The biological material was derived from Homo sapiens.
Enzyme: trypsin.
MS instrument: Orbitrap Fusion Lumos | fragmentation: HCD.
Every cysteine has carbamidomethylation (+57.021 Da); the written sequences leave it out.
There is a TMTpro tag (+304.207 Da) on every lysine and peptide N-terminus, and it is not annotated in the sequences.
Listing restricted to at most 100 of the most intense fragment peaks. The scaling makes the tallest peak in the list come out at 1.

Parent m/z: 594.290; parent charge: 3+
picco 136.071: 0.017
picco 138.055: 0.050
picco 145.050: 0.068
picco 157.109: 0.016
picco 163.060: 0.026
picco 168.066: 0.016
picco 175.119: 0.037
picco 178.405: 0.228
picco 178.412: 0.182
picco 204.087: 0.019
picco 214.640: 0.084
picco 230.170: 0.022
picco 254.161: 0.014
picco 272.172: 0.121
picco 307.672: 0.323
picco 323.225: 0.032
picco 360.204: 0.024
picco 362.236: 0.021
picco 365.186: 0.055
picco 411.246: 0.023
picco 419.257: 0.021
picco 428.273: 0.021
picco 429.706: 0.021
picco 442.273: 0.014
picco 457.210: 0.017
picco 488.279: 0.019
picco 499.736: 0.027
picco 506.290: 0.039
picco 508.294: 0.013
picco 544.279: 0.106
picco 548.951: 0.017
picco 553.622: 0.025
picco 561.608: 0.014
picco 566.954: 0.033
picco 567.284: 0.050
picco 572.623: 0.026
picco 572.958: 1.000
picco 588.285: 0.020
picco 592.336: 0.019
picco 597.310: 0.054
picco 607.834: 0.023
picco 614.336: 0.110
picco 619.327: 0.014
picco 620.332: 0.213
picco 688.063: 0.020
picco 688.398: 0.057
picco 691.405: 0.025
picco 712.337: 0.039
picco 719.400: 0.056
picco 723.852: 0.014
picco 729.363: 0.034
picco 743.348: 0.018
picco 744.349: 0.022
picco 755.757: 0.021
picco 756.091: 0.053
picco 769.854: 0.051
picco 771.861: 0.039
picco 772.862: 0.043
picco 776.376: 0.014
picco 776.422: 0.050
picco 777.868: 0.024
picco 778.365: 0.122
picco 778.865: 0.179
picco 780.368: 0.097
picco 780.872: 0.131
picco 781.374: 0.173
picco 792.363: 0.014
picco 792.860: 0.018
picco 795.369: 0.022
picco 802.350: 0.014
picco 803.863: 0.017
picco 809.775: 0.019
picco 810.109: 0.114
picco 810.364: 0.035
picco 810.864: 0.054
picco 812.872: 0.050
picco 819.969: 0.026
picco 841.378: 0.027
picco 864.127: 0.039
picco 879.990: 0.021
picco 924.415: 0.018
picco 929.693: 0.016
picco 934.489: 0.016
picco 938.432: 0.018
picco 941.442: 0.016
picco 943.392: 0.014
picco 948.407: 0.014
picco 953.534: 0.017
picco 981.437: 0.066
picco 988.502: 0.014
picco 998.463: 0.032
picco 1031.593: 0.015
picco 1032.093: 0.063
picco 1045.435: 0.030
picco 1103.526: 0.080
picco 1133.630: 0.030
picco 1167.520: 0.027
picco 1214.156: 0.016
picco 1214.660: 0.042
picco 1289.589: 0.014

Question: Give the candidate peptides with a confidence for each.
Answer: GGSNVGM(+15.99)EDGERPR (near certain, 99%)

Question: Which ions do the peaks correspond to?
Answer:
y1-H2O 157.109
y1 175.119
y3++ 214.640
y2-H2O 254.161
y2 272.172
y5++ 307.672
b1 362.236
y6++ 365.186
y3-NH3 411.246
b2 419.257
y3 428.273
y7++ 429.706
b3-H2O 488.279
b3 506.290
precursor-CH4SO+++ 572.958
precursor-H2O+++ 588.285
a4 592.336
y5-NH3 597.310
y5 614.336
b4 620.332
a5 691.405
y6-NH3 712.337
b5 719.400
y6 729.363
b6 776.422
b13-NH3++ 795.369
y7-NH3 841.378
y8-CH4SO 941.442
b8-CH4SO 988.502
y9-CH4SO 998.463
y9-NH3 1045.435
b9-CH4SO 1103.526
b9 1167.520
b11-CH4SO 1289.589